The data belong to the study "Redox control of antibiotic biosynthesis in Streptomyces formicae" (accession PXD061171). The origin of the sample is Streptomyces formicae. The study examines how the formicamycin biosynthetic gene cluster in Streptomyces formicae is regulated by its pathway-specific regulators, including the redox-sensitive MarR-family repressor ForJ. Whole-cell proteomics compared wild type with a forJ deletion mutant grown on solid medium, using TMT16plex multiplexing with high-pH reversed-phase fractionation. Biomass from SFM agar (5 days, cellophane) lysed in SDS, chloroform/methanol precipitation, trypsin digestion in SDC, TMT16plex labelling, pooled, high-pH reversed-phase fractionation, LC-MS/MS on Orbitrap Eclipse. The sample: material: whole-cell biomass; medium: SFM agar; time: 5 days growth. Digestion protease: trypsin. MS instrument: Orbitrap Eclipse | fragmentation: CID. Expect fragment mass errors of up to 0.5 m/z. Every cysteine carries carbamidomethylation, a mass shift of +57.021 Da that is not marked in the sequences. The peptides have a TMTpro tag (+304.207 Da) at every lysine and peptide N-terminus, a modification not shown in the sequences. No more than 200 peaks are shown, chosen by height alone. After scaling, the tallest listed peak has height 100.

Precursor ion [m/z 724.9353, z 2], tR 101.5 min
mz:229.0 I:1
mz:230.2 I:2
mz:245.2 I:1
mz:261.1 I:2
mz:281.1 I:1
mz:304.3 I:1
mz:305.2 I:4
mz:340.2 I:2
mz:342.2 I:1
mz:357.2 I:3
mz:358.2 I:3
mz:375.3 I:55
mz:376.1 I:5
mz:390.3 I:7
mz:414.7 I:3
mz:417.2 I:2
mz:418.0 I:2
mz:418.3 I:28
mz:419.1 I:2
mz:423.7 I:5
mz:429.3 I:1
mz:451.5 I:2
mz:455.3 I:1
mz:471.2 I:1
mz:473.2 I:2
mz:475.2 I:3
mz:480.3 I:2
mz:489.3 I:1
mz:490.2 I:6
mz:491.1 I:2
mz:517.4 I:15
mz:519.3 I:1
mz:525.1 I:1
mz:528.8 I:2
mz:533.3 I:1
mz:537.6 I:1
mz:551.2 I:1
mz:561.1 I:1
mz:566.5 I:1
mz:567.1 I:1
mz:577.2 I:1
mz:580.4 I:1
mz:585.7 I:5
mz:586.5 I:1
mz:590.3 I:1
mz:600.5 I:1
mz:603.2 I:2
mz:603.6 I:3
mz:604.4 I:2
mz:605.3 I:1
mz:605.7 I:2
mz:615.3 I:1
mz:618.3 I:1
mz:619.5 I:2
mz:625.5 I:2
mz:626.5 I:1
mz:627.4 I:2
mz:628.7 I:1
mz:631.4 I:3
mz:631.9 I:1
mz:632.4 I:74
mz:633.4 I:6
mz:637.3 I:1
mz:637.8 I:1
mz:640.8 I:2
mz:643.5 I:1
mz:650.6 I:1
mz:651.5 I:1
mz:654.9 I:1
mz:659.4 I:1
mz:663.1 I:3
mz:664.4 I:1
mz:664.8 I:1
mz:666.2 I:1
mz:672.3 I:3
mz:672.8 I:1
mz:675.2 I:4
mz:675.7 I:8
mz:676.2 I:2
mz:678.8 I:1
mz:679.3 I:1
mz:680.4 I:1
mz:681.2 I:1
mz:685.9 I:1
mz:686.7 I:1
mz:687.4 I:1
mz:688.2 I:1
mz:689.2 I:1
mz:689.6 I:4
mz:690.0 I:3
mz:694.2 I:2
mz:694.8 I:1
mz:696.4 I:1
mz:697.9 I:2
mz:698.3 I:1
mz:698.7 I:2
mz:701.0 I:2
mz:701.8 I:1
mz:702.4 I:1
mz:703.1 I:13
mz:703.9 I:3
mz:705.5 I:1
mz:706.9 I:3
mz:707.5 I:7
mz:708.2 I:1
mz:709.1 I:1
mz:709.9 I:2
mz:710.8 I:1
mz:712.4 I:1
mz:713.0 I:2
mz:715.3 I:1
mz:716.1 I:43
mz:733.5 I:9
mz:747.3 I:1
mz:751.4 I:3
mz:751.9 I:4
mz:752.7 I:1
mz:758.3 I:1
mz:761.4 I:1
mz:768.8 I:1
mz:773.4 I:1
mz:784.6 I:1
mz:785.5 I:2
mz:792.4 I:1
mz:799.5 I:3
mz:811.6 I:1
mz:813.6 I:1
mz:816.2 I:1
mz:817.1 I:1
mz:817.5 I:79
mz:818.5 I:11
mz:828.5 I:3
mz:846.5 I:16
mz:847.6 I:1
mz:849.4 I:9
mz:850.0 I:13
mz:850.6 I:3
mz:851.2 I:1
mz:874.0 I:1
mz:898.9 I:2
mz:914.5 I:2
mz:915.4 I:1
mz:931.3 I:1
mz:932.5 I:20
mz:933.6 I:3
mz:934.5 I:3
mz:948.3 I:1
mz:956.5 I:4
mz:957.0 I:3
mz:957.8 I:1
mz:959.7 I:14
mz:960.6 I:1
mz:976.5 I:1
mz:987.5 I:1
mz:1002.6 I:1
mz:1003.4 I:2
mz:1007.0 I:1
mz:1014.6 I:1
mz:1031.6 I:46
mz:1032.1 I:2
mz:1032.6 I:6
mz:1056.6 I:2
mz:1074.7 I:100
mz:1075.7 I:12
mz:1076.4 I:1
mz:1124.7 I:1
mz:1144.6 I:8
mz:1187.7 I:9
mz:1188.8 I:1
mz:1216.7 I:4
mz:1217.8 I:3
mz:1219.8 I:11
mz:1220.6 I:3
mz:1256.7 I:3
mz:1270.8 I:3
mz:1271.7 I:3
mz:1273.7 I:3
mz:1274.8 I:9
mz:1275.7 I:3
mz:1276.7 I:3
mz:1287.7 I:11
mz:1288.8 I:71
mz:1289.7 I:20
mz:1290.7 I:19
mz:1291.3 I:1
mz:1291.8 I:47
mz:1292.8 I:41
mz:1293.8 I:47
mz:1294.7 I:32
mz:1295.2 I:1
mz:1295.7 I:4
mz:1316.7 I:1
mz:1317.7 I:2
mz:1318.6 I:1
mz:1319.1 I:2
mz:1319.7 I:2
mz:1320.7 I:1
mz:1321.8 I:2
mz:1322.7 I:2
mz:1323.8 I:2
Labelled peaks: y3-H2O 357.2, y3 375.3, y3 isotope 376.1, a1 390.3, b1 418.3, y4-NH3 473.2, y4 490.2, y4 isotope 491.1, b2 517.4, b3 632.4, b3 isotope 633.4, prec-H2O²⁺ 716.1, b4 733.5, y7-H2O 799.5, y7 817.5, y7 isotope 818.5, b5-H2O 828.5, b5 846.5, b5 isotope 847.6, y8 932.5, y8 isotope 933.6, b6 959.7, b6 isotope 960.6, y9 1031.6, b7 1074.7, b7 isotope 1075.7, b8 1187.7, b8 isotope 1188.8, b9-H2O 1256.7, b9 1274.8, b9 isotope 1275.7
Rank 1: LVDTLLDLSR, 99%
Molecular formula: C58[13C]7H114N14[15N]2O20
Error: -0.7 ppm
From protein: histidine kinase (KY5_5414c, A0A291QFP6)
Protein positions: 167-176
Measured neutral mass: 1447.856 Da